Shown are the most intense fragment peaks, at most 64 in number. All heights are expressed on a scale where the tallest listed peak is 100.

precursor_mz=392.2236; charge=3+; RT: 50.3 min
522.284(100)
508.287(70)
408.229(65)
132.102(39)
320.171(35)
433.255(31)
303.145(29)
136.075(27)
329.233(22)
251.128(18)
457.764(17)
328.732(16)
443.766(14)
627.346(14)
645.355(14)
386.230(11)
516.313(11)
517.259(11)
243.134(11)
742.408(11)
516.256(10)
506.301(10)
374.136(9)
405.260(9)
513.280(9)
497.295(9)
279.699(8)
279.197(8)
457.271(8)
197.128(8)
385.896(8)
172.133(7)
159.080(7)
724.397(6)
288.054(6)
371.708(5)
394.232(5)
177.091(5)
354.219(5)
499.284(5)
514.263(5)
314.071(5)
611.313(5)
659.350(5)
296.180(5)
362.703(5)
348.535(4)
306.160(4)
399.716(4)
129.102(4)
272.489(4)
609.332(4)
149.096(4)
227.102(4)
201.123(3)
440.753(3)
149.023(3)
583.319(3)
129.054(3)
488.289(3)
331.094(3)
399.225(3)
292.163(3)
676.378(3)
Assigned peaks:
* 132.10 = y1
* 136.08 = Y immonium
* 227.10 = internal-PE
* 243.13 = y2-H2O
* 303.15 = b2-NH3
* 320.17 = b2
* 362.70 = y6-H2O 2+
* 371.71 = y6 2+
* 399.23 = b6-H2O 2+
* 399.72 = b6-NH3 2+
* 405.26 = a3
* 408.23 = b6 2+
* 433.26 = b3
* 457.76 = b7 2+
* 497.30 = y8-H2O 2+
* 499.28 = y4-NH3
* 506.30 = y8 2+
* 513.28 = b4-NH3
* 514.26 = internal-ERVE
* 516.31 = y4
* 522.28 = b8 2+
* 611.31 = internal-PERVE
* 627.35 = y5-H2O
* 645.36 = y5
* 659.35 = b5
* 724.40 = y6-H2O
* 742.41 = y6
Best match: YRLPERVEL
Probability: 0.99
Error: -1.4 ppm
Intensity explained: 60%
Cleavages seen: 8 of 8
Protein match: Intercellular adhesion molecule 3 (ICAM3, P32942)
Protein's organism: Homo sapiens

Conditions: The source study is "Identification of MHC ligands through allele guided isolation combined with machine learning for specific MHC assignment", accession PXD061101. The sample under study is from Homo sapiens. The study tests how the acetonitrile concentration used to elute MHC class I ligands from C18 cartridges changes which ligands are recovered, including modified peptides and allele-specific ligands. Immunoprecipitated MHC eluates from one cell line lysate were split and eluted with 5%, 20%, 35%, 50% acetonitrile or a sequential mix. The data also support a new MHC class I ligand prediction algorithm. Conditions of this sample: strain: LP-1; material: cell line MHC class I immunopeptides; extract: 50% acetonitrile C18 elution. No digest: the peptides were measured without adding a protease. Acquisition details: instrument Q Exactive, fragmentation HCD.